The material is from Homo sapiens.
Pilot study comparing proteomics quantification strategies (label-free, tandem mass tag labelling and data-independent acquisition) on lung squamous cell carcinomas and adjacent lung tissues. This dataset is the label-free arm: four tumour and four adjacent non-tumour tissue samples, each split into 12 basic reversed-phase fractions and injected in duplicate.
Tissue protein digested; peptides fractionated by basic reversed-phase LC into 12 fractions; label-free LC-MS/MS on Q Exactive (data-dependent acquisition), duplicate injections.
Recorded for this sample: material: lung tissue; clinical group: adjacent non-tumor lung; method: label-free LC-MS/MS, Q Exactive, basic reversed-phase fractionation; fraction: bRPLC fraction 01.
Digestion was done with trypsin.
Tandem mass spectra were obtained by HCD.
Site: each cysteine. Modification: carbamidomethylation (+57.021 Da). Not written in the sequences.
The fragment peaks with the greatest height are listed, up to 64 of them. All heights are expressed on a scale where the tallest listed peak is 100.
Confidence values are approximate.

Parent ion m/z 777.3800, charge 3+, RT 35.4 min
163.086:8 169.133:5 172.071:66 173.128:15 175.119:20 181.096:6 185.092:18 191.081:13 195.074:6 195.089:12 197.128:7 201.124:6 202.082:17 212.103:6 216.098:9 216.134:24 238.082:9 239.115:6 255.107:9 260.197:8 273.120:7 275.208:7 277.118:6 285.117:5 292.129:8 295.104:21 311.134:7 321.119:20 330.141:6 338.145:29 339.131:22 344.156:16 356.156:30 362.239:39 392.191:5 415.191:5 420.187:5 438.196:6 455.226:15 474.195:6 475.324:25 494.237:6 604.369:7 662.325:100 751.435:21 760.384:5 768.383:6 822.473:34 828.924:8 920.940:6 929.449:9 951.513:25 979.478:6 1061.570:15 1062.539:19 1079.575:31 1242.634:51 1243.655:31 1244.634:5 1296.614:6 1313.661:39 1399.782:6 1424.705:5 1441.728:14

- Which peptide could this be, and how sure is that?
  (carb)-QTTVSNSQQAYQEAFEISKK (99%)

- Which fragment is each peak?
  b1+ 172.071, y10+ 1242.634, y11+ 1313.661, y3+ 362.239, y7+ 822.473, y9+ 1079.575, b3-H2O+ 356.156, y4+ 475.324, y8+ 951.513, int(SK) 216.134, y6+ 751.435, y9-NH3+ 1062.539, int(SN) 202.082, int(SQQ) 344.156, b4-H2O+ 455.226, y9-H2O+ 1061.570, int(TV-CO) 173.128, y12+ 1441.728, b2-H2O+ 255.107, int(SQ) 216.098, y16++ 929.449, int(YQ) 292.129, y14++ 828.924, b2+ 273.120, y5+ 604.369, y2+ 275.208, int(TV) 201.124, int(FE) 277.118, int(NSQ) 330.141, y16-NH3++ 920.940, y12-NH3+ 1424.705, int(SQQA) 415.191

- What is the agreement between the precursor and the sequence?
  Error in ppm: -0.2 (calculated m/z 777.3801).

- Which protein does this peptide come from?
  14-3-3 protein beta/alpha (YWHAB, P31946), residues 141 to 160.

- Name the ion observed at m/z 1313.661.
  Peak at m/z 1313.661, assigned y11+: the last 11 residues (AYQEAFEISKK), charge 1+.

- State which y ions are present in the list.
  y2, y3, y4, y5, y6, y7, y8, y9, y10, y11, y12, y14 and y16.